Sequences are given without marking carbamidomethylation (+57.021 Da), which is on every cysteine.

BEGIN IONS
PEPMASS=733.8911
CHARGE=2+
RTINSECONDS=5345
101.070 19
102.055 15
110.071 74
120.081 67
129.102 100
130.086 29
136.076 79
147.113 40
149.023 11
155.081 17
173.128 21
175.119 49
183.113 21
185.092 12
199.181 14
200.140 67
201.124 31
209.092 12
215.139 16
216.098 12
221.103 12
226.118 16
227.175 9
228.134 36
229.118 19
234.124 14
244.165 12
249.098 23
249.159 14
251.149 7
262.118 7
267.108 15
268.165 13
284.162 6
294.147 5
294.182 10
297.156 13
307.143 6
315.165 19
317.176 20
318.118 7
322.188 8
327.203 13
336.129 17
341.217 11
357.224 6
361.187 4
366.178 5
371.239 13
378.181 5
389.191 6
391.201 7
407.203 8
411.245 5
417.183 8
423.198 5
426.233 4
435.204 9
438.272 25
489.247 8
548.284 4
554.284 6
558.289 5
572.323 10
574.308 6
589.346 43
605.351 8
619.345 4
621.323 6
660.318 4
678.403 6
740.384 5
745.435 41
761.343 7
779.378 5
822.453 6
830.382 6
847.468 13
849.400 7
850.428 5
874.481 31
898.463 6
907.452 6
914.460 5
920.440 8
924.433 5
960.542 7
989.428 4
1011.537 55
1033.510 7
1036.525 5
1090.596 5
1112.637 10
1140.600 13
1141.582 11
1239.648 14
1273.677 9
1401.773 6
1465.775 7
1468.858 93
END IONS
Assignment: NIVEHEGVPGLFR
Certainty: almost certain
Precursor mass error: -0.1 ppm
Bonds covered: 9 of 12
Protein match: Mitochondrial carrier protein-related (G4VEN7)
Position in protein: 430-442
Species: Schistosoma mansoni
Measured neutral mass: 1465.768 Da
Fragment annotation: [(110.071, "immonium H"), (120.081, "immonium F"), (200.140, "a2"), (1011.537, "y9"), (175.119, "y1"), (589.346, "y5"), (745.435, "y7"), (228.134, "b2"), (874.481, "y8"), (102.055, "immonium E"), (1239.648, "y11"), (268.165, "int. PGL"), (327.203, "b3"), (572.323, "y5-NH3"), (322.188, "y2"), (366.178, "int. VEH"), (779.378, "b7"), (423.198, "int. HEGV")]

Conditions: The sample material stems from Schistosoma mansoni. Sample details: material: male head; time: adult, 45 days after mouse infection; sex: male. Digestion was done with trypsin.